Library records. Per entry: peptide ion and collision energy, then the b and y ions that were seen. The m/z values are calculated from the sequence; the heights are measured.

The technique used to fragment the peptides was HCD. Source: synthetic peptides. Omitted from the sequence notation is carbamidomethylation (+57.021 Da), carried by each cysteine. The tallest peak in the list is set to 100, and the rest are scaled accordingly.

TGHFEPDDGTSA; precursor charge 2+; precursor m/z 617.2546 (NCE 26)
159.0764	6	b2
177.0870	100	y2
278.1347	7	y3
296.1353	18	b3
335.1561	2	y4
443.2037	13	b4
450.1831	12	y5
478.6909	16	b9++
529.2147	33	b10++
572.2463	68	b5
572.7307	9	b11++
662.2628	24	y7
669.2991	3	b6
784.3260	16	b7
899.3530	26	b8
938.3738	7	y9
956.3745	39	b9
1057.4221	69	b10
1144.4541	2	b11

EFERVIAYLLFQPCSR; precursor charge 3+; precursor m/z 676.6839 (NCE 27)
175.1190	2	y1
260.1208	10	y4++
262.1510	2	y2
324.1501	2	y5++
397.6843	6	y6++
422.1816	2	y3
423.2294	4	b7++
454.2263	3	y7++
504.7611	20	b8++
510.7684	1	y8++
519.2344	100	y4
561.3031	19	b9++
617.8452	6	b10++
647.2930	38	y5
774.4145	4	b6
794.3614	70	y6
845.4516	18	b7
876.4667	1	y14++
907.4454	28	y7
1008.5149	43	b8
1020.5295	4	y8
1121.5990	48	b9
1234.6830	29	b10
1381.7515	4	b11
1509.8101	2	b12

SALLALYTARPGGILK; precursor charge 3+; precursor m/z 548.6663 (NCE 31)
147.1128	13	y1
159.0764	24	b2
260.1969	9	y2
272.1605	31	b3
385.2445	4	b4
456.2816	3	b5
456.7849	5	y9++
538.3166	29	y10++
584.3766	10	y6
594.8586	40	y11++
630.3771	100	y12++
686.9192	58	y13++
740.4777	3	y7
743.4612	23	y14++
811.5148	8	y8
912.5625	21	y9
1075.6259	22	y10
1188.7100	5	y11
1259.7471	5	y12

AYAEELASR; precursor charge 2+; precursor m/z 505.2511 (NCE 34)
175.1190	8	y1
235.1077	37	b2
262.1510	7	y2
306.1448	7	b3
333.1881	13	y3
446.2722	23	y4
575.3148	33	y5
704.3574	39	y6
775.3945	100	y7
938.4578	3	y8

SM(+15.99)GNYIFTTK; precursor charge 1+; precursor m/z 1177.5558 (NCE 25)
235.0747	4	b2
248.1605	4	y2
349.2082	12	y3
406.1391	7	b4
496.2766	100	y4
569.2025	35	b5
609.3607	42	y5
682.2865	29	b6
772.4240	20	y6
829.3549	22	b7
886.4669	4	y7
930.4026	14	b8
943.4883	26	y8
1031.4503	13	b9